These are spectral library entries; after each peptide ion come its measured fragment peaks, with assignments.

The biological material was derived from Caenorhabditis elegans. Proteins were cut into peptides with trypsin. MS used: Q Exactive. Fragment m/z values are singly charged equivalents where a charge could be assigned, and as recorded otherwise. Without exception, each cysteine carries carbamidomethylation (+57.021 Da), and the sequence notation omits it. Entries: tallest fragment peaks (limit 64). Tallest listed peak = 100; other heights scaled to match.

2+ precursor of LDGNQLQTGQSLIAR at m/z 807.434
143.965	1	?
152.057	100	?
153.040	8	?
154.860	1	?
169.194	1	?
174.160	7	?
175.119	11	y1
201.124	4	a2
203.356	1	?
229.118	2	b2
240.097	4	?
243.109	2	int NQ
246.156	13	y2
248.078	3	?
306.050	2	?
312.050	14	?
320.063	8	?
330.059	7	?
332.038	1	?
335.961	2	?
359.240	7	y3
398.128	2	?
400.182	7	b4
406.150	1	?
415.161	2	?
440.645	2	?
440.868	2	?
494.192	3	?
511.212	4	b5-NH3
528.241	4	b5
559.356	9	y5
595.686	1	?
624.299	2	b6-NH3
641.322	3	b6
675.341	3	?
744.435	23	y7
769.388	2	b7
790.423	2	?
845.482	38	y8
956.514	4	y9-NH3
973.541	37	y9
974.557	18	?
990.945	2	?
1086.637	18	?
1087.620	16	?
1215.684	3	?
Confidence: very strong

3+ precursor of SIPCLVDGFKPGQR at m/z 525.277
152.056	3	?
173.128	97	a2
201.123	20	b2
203.103	2	?
219.939	2	?
229.130	7	y4^2
230.096	14	int PC-CO
246.127	5	int CL-CO
258.091	35	int PC
260.860	2	?
274.121	8	int CL
301.141	5	?
365.994	2	?
371.174	15	int IPC
388.186	3	?
440.221	5	y4-NH3
452.735	3	y8^2
457.250	99	y4
476.251	7	?
503.282	3	?
585.268	12	int PCLVD
585.351	4	y5
663.307	3	?
789.439	27	y7
904.461	21	y8
1003.534	20	y9
1116.618	19	y10
1276.650	41	y11
1373.693	100	y12
Confidence: very strong

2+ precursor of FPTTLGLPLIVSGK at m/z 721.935
147.113	4	y1
150.749	4	?
152.057	62	?
171.113	7	int LG
187.141	3	?
199.108	17	int PT
204.135	7	y2
211.143	3	int LP
217.133	46	a2
226.084	4	?
245.129	20	b2
248.536	5	?
282.145	26	int PTT-H2O
284.142	48	?
291.167	39	y3
300.155	10	int PTT
312.048	4	?
324.228	11	int LPL
330.060	19	?
346.175	12	b3
383.188	4	?
390.233	27	y4
411.202	5	?
423.296	20	int PLIV
429.214	21	b4-H2O
441.404	4	?
488.153	13	?
494.332	7	?
503.320	5	y5
532.311	11	?
550.237	7	?
559.250	7	?
568.246	6	?
577.267	13	?
587.255	11	?
605.257	22	?
623.124	4	?
624.137	8	?
624.229	6	?
633.255	31	?
641.149	7	?
641.239	98	?
648.397	8	y13^2
651.263	19	?
713.453	95	y7
826.550	4	y8
883.561	100	y9
947.172	5	?
992.105	4	?
996.639	49	y10
1097.693	44	y11
1198.737	52	y12
1218.092	4	?
Confidence: very strong

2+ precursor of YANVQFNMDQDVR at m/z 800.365
144.024	9	?
145.049	22	?
146.060	10	?
161.777	10	?
163.060	20	?
168.065	10	?
173.128	21	?
174.159	59	?
175.118	30	y1
186.123	11	?
196.143	14	?
197.128	18	?
201.390	10	?
204.085	22	?
207.112	21	a2
214.118	21	?
214.154	16	?
235.108	10	b2
242.186	12	?
247.108	12	?
248.871	10	?
271.123	13	?
274.185	31	y2
286.152	11	?
302.098	10	?
324.186	10	?
349.149	49	b3
420.225	12	?
517.270	18	y4
530.244	18	?
658.336	100	?
822.375	14	?
876.415	14	?
877.377	27	y7
941.113	13	?
949.445	12	?
1024.453	47	y8
1035.475	12	?
1065.459	14	?
1152.507	70	y9
1228.515	16	?
1315.629	21	?
1357.584	19	?
1613.625	15	?
2819.275	62	?
Confidence: very strong

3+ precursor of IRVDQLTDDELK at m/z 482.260
147.113	26	y1
152.056	66	?
173.128	80	?
175.119	13	?
193.276	11	?
201.123	62	?
228.647	10	?
248.177	15	?
260.196	11	y2
299.158	10	?
323.930	10	?
440.573	10	?
484.289	26	b4
504.262	24	y4
612.343	100	b5
720.335	41	y6
736.320	20	?
827.383	13	?
971.407	12	?
Confidence: very strong